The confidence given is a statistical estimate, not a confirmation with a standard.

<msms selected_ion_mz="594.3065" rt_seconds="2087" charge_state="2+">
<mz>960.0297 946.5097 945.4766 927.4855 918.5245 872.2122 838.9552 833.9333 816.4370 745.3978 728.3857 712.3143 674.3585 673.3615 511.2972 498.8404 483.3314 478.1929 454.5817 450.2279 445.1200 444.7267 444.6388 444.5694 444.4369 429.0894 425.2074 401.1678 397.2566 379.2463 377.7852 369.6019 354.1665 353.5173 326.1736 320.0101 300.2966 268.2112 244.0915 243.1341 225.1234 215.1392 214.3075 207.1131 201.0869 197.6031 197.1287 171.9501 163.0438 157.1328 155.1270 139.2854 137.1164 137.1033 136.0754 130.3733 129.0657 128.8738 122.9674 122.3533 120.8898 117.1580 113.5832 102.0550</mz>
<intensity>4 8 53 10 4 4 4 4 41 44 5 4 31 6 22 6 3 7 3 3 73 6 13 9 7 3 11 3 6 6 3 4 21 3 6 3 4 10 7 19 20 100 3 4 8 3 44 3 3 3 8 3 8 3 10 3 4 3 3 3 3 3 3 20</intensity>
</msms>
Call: EIEAAYNELK[Label:13C(6)15N(2)]
Match confidence: 99%
Mods: a heavy SILAC label on K10
Chemical formula: C46[13C]6H82N10[15N]2O19
Share of listed intensity explained: 60%
Protein: Spermidine/putrescine-binding periplasmic protein (potD, P0AFK9)
Labelled peaks: [(215.1392, "a2"), (945.4766, "y8"), (745.3978, "y6"), (816.4370, "y7"), (674.3585, "y5"), (511.2972, "y4"), (354.1665, "b3-H2O"), (225.1234, "b2-H2O"), (102.0550, "a1"), (243.1341, "b2"), (425.2074, "b4-H2O"), (268.2112, "y2"), (136.0754, "imm Y"), (155.1270, "y1"), (201.0869, "int(EA)"), (137.1164, "y1-H2O"), (244.0915, "int(NE)"), (478.1929, "int(AYNE)"), (379.2463, "y3-H2O"), (397.2566, "y3")]

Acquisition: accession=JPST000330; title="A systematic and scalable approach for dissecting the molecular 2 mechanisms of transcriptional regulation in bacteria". The sample is from Escherichia coli. The peptides result from digestion with trypsin. Instrument: LTQ Orbitrap Elite (fragmentation by HCD).